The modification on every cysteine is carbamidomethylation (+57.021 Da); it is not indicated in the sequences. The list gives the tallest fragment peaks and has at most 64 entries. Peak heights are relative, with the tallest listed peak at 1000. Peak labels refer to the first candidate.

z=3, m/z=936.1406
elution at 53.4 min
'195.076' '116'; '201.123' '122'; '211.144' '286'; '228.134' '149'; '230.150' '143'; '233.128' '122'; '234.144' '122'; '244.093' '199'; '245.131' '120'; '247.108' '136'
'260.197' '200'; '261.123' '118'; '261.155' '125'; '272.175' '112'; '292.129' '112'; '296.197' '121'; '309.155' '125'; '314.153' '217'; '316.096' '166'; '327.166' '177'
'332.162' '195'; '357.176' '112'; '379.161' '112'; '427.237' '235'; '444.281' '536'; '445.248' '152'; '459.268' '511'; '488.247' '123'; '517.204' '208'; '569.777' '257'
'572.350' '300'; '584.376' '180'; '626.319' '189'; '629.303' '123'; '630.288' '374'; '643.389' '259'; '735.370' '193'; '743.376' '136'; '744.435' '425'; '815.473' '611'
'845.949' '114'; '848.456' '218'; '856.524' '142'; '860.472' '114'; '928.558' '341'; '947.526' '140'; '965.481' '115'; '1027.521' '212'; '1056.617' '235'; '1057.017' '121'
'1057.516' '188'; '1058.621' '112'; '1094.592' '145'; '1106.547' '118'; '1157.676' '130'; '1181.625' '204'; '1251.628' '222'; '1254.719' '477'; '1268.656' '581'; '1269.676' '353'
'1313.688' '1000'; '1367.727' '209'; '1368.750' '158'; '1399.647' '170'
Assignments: 459.268 [y4]; 572.350 [y5]; 643.389 [y6]; 744.435 [y7]; 815.473 [y8]; 928.558 [y9]; 1056.617 [y10]; 1157.676 [y11]; 1254.719 [y12]; 1368.750 [y13]; 292.129 [b2]; 517.204 [b4-17]; 629.303 [b5-18]; 630.288 [b5-17]; 743.376 [b6-17]; 309.155 [internal PTQ-18]; 327.166 [internal PTQ]; 357.176 [internal INE]; 379.161 [internal TYN]
Possible sequences:
1. QYQNLINEGTYNNPTQLATALGLNR (strong)
PTMs: none
Molecular formula: C121H192N36O41
Theoretical neutral mass: 2805.4046 Da
Error: -1.6 ppm
Matched intensity: 35%
Backbone bonds with an ion: 11 of 24
Protein's organism: Aliivibrio salmonicida

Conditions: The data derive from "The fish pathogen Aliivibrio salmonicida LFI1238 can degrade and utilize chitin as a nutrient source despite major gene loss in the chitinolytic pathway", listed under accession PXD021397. The sample analysed here came from Aliivibrio salmonicida LFI1238. Cultures in minimal medium with 1% beta-chitin harvested at mid-exponential phase; supernatant, pellet and chitin-bound fractions; BugBuster lysis, TCA precipitation, short SDS-gel cleanup, in-gel trypsin digestion, C18 ZipTip; label-free LC-MS/MS on Q Exactive. Proteolysis: trypsin. Data were collected with HCD fragmentation on Q Exactive.